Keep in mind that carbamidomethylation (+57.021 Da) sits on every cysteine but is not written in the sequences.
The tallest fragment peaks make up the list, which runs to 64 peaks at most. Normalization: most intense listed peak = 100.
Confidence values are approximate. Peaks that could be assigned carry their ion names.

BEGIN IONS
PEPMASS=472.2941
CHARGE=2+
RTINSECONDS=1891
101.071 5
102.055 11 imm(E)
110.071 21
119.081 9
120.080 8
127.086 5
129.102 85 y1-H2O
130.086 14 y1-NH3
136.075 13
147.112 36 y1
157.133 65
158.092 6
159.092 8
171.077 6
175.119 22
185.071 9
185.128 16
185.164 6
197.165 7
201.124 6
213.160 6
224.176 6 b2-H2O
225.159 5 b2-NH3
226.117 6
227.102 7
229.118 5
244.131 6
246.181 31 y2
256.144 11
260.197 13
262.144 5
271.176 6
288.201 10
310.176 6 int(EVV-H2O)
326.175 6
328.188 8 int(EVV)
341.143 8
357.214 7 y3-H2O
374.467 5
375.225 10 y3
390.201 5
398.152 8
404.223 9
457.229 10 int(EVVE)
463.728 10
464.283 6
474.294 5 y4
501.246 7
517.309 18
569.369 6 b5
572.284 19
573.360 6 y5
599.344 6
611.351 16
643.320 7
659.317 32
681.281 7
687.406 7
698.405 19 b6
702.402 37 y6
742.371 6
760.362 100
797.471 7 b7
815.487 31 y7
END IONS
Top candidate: KLEVVEVK (secure)
Chemical formula: C43H78N10O13; Calculated monoisotopic mass: 942.5750 Da; Share of listed intensity explained: 38%; Bond coverage: 7 of 7; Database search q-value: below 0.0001; From protein: Receptor-type tyrosine-protein phosphatase mu (PTPRM, P28827); Organism: Homo sapiens; Neutral mass: 942.574 Da

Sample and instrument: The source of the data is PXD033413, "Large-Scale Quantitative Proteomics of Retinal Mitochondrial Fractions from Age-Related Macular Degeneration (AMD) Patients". Sample species: Homo sapiens. Sample details: material: retinal pigment epithelium, organelle-enriched fraction; clinical group: no AMD (Minnesota Grading System stage 1). Protein digestion was performed with trypsin. Mass spectrometer: Orbitrap Fusion Lumos.